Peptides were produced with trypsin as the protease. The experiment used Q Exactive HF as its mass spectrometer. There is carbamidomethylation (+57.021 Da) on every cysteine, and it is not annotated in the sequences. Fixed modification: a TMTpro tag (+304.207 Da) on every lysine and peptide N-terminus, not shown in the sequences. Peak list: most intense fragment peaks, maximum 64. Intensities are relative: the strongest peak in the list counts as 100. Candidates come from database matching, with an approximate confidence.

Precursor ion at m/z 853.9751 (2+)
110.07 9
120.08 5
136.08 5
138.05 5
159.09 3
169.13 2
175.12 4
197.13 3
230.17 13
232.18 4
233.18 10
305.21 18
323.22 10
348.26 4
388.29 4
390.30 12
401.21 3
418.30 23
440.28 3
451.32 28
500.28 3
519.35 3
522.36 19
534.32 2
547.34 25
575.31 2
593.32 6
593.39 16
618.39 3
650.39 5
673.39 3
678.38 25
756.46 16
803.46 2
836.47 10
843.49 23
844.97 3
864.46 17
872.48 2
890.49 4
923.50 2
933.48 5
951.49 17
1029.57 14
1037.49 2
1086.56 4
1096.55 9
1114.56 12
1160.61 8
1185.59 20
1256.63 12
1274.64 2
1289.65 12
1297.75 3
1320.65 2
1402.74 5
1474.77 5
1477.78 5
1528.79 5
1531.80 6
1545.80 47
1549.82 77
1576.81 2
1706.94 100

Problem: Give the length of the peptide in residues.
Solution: 9 residues in total.

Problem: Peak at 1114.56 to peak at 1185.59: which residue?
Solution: Difference 71.03, in line with alanine (A) (residue mass 71.04).

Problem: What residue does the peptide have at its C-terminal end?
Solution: K = lysine.

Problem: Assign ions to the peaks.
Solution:
- 451.32: y1 +K
- 522.36: y2 +A
- 593.39: y3 +A
- 756.46: y4 +Y
- 843.49: y5 +S
- 1029.57: y6 +W
- 1160.61: y7 +M
- 1289.65: y8 +E
- 418.30: b1 +I
- 547.34: b2 +E
- 678.38: b3 +M
- 864.46: b4 +W
- 951.49: b5 +S
- 1114.56: b6 +Y
- 1185.59: b7 +A
- 1256.63: b8 +A
- 933.48: b5-H2O
- 1096.55: b6-H2O
- 390.30: a1
- 519.35: a2
- 650.39: a3
- 836.47: a4
- 923.50: a5
- 1086.56: a6
- 844.97: p-H2O^2+
- 1706.94: p
- 136.08: immonium Y
- 159.09: immonium W
- 305.21: intact tag

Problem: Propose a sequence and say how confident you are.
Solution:
  IEMWSYAAK: 99%

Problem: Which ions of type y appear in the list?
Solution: y1, y2, y3, y4, y5, y6, y7 and y8.

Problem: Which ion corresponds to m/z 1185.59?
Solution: The signal at m/z 1185.59 corresponds to b7, namely the first 7 residues (IEMWSYA), charge 1+.